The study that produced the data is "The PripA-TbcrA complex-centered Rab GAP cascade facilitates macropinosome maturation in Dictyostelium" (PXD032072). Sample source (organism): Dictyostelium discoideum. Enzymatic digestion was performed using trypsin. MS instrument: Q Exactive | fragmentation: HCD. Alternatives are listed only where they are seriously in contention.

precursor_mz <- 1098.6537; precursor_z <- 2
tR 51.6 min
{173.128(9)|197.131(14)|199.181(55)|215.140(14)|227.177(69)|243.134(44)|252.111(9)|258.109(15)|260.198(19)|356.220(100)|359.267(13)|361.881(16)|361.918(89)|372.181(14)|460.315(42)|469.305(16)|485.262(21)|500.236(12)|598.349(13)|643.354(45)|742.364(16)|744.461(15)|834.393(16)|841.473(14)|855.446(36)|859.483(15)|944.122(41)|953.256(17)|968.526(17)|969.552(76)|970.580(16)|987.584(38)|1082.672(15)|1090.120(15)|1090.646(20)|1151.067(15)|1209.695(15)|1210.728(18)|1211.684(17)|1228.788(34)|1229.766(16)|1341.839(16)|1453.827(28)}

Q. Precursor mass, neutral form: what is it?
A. First m/z − 1.00728, then × 2: 2195.293 Da.

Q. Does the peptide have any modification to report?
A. Modifications to report: none.

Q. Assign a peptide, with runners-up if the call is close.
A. ILELEEQLKLKDNAVTVIK, 99%

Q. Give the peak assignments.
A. 356.22: b(3), 227.18: b(2), 199.18: a(2), 243.13: LE internal, 460.32: y(4), 987.58: y(9), 855.45: b(7), 485.26: LELE internal, 260.20: y(2), 968.53: b(8), 469.31: b(4), 1341.84: y(12), 744.46: y(7), 1209.70: b(10), 1082.67: y(10)-H2O, 258.11: EQ internal, 859.48: y(8), 1090.12: p-NH3++, 215.14: LE-CO internal, 841.47: y(8)-H2O, 598.35: b(5), 359.27: y(3), 500.24: LEEQ internal